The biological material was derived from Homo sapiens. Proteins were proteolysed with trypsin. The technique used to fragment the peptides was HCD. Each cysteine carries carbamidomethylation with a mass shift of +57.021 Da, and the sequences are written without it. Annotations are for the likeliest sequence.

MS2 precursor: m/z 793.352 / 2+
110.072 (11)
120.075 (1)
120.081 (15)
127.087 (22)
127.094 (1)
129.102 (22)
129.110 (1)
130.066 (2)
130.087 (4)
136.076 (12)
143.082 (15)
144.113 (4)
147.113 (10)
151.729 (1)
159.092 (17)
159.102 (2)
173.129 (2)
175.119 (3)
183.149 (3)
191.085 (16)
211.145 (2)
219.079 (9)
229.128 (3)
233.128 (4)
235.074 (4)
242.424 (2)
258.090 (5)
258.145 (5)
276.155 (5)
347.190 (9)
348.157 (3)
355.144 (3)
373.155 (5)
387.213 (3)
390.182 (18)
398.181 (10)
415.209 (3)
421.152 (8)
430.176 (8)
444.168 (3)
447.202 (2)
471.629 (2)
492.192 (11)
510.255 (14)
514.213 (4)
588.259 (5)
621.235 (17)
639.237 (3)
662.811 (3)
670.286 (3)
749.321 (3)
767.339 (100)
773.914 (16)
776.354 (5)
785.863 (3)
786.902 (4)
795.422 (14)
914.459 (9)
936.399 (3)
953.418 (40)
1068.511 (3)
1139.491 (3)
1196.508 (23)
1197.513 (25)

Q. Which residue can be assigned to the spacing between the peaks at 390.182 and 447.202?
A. Observed difference: 57.020. Matching residue: glycine (G). Residue mass: 57.021.

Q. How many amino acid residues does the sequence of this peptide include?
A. 12 amino acid residues.

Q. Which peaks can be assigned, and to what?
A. y1 at 147.113, y2 at 276.155, y3 at 347.190, y4 at 510.255, y5 at 670.286, y6 at 767.339, y7 at 953.418, y8 at 1139.491, y9 at 1196.508, y10^2+ at 662.811, b3 at 390.182, b4 at 447.202, y1-H2O at 129.102, y1-NH3 at 130.087, y2-H2O at 258.145, y6-H2O at 749.321, y7-NH3 at 936.399, b3-NH3 at 373.155, b4-NH3 at 430.176, internal-PC at 258.090, internal-PCY at 421.152, internal-WPC at 444.168, internal-PCYA at 492.192, internal-PCYAE at 621.235, immonium Y at 136.076, immonium W at 159.092, y9 iso1 at 1197.513

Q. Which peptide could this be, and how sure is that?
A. [Carbamyl]-SMKGWWPCYAEK
Confidence: confident

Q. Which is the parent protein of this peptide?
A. Myoferlin (MYOF, Q9NZM1), residues 1945 to 1956.

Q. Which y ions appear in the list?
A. y1, y2, y3, y4, y5, y6, y7, y8, y9 and y10.

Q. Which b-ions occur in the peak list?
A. b3 and b4.